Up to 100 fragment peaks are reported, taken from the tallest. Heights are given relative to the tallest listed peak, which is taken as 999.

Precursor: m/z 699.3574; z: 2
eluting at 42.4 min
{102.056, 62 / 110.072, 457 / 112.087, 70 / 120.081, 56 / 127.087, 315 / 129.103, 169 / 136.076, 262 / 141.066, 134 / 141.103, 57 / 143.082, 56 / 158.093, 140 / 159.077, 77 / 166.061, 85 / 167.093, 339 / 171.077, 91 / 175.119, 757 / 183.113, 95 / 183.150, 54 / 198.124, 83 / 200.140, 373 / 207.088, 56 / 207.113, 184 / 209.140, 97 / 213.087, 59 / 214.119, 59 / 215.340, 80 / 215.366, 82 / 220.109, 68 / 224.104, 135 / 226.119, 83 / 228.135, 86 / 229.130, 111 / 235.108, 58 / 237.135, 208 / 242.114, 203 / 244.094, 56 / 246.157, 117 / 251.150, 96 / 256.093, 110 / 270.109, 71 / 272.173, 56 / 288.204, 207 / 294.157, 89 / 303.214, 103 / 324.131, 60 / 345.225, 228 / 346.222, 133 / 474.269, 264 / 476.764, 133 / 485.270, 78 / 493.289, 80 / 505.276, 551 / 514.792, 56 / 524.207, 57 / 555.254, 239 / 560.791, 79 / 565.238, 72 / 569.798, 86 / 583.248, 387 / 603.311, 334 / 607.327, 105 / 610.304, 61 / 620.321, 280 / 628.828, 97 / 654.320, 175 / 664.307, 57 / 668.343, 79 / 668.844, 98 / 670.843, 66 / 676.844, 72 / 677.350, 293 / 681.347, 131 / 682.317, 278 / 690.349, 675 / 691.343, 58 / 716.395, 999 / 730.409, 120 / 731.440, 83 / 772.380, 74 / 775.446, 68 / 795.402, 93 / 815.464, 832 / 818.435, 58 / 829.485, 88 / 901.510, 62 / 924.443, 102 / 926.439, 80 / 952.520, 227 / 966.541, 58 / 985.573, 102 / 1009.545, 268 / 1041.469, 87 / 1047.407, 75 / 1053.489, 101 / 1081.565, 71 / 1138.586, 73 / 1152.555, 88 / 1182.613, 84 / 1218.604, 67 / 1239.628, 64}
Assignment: unassigned

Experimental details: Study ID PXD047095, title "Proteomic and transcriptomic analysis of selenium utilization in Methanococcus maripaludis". Species of origin: Methanococcus maripaludis. The sample: strain: JJ (DSM 2067); genome: CP026606; material: cells; medium: McSe medium. Proteolysis was carried out with trypsin. The instrument in this experiment was Q Exactive; ions were fragmented by HCD.